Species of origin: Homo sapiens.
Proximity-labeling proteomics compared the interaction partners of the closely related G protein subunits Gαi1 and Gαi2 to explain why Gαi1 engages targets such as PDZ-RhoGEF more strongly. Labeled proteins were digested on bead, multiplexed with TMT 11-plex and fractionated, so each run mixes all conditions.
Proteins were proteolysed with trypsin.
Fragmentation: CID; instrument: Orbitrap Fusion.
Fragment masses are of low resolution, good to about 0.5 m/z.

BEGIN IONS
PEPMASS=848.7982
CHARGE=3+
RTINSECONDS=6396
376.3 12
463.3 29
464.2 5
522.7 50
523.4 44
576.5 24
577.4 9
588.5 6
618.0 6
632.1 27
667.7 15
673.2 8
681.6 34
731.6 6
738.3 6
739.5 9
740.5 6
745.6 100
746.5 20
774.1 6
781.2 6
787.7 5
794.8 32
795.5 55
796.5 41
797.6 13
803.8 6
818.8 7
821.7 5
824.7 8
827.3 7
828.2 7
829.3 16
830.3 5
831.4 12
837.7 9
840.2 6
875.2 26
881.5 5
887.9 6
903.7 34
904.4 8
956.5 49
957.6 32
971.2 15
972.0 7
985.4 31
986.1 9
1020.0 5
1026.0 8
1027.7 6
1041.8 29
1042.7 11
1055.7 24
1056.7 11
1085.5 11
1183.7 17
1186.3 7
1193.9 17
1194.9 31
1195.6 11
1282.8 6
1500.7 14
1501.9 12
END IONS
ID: (+229.16)-ASK(+229.16)PSDMSVQVC(+57.02)GYISK(+229.16)
Certainty: 99%
Runners-up: nothing close
PTMs: a TMT 6/10/11-plex tag on the N-terminus, a TMT 6/10/11-plex tag on K3, carbamidomethylation on C12 and a TMT 6/10/11-plex tag on K17
Formula: C102[13C]12H189N24[15N]3O33S2
Calculated monoisotopic mass: 2543.3696 Da
Intensity explained: 64%
Organism: Homo sapiens
Explained peaks: y1 at 376.3, y2 at 463.3, y2 iso1 at 464.2, b6^2+ at 522.7, y3 at 576.5, y3 iso1 at 577.4, b7^2+ at 588.5, b8^2+ at 632.1, b9^2+ at 681.6, y4 at 739.5, y4 iso1 at 740.5, b10^2+ or b3 at 745.6, b11^2+ at 794.8, y5 at 796.5, y5 iso1 at 797.6, b4-H2O at 824.7, b12^2+ at 875.2, b13^2+ at 903.7, y6 at 956.5, y6 iso1 at 957.6, b14^2+ at 985.4, b6-NH3 at 1027.7, b15^2+ at 1041.8, y7 at 1055.7, y7 iso1 at 1056.7, b16^2+ at 1085.5, y8 at 1183.7, y9 at 1282.8, y11 at 1500.7, y11 iso1 at 1501.9